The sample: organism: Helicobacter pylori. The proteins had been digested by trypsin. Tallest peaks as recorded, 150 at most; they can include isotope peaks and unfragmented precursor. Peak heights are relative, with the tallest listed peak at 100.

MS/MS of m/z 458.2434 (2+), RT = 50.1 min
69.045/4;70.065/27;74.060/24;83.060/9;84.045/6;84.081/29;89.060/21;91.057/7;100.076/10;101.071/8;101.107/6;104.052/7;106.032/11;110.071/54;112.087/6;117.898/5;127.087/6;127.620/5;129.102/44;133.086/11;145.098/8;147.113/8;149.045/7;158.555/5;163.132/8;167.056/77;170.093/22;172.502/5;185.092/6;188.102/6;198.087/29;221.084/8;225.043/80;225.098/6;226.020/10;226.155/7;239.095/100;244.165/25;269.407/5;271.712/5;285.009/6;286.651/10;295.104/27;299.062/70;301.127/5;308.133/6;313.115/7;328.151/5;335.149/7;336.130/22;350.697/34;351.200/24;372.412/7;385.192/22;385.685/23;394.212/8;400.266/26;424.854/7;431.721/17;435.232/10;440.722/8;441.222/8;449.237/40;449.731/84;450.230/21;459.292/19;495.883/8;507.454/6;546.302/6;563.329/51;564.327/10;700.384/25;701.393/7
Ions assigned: 147.113 [y1] | 244.165 [y2] | 400.266 [y3] | 563.329 [y4] | 700.384 [y5] | 350.697 [y5 2+] | 394.212 [y6 2+] | 385.192 [b6 2+] | 129.102 [y1-H2O] | 226.155 [y2-H2O] | 546.302 [y4-NH3] | 198.087 [b2-H2O] | 335.149 [b3-H2O] | 336.130 [b3-NH3] | 328.151 [b5-NH3 2+] | 101.071 [a1] | 188.102 [a2] | 449.237 [parent-H2O 2+] | 449.731 [parent-NH3 2+] | 70.065 [immonium P] | 84.045 [immonium Q-NH3] | 84.081 [immonium K-NH3] | 101.107 [immonium K] | 110.071 [immonium H] | 112.087 [immonium R-NH3] | 351.200 [y5 2+ isotope] | 450.230 [parent-NH3 2+ isotope] | 564.327 [y4 isotope] | 701.393 [y5 isotope]
Best candidate: QSHYRPK, confident, 99%
Elemental formula: C40H62N14O11
Monoisotopic mass: 914.4722 Da
Intensity explained: 47%
Bonds covered: 6 of 6
Measured neutral mass: 914.472 Da
Order not shown by the fragments: none